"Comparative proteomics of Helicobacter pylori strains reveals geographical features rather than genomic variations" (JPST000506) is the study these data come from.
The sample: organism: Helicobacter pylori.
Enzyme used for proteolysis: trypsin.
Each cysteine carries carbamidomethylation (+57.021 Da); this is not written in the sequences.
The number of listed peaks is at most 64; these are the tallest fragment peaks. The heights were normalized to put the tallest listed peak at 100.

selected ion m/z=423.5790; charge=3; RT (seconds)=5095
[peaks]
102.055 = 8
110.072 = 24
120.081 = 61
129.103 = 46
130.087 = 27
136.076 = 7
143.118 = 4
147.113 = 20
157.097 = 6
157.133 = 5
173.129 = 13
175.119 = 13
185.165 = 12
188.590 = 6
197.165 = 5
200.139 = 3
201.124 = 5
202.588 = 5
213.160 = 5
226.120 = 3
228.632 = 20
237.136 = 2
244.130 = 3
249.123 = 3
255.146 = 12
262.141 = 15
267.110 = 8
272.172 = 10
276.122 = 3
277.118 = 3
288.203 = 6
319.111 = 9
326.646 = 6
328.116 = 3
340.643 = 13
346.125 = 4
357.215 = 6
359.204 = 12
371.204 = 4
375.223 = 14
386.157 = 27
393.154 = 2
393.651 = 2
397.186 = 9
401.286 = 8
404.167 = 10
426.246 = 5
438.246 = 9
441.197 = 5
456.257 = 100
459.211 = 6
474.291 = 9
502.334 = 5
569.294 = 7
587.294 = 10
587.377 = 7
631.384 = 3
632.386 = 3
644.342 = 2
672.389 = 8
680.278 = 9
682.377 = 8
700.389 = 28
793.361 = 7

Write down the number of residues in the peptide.
The peptide is 11 residues long.

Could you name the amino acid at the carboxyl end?
R, arginine.

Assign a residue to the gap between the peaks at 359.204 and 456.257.
The gap amounts to 97.053; the matching residue is proline (P) at residue mass 97.053.

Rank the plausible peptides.
1) KIDETLLPSPR | 0.99

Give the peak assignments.
456.257 is y4, 700.389 is b6, 228.632 is y4^2, 175.119 is y1, 359.204 is y3, 255.146 is y2-17, 272.172 is y2, 438.246 is y4-18, 682.377 is b6-18, 102.055 is E immonium, 672.389 is a6, 569.294 is b5-18, 459.211 is internal IDET, 357.215 is b3, 346.125 is internal DET, 328.116 is internal DET-18
Probably mixed in: HEHFELVLDK (3+), giving 147.113 is y1, 262.141 is y2, 267.110 is b2, 375.223 is y3, 404.167 is b3, 474.291 is y4, 587.377 is y5, 680.278 is b5, 793.361 is b6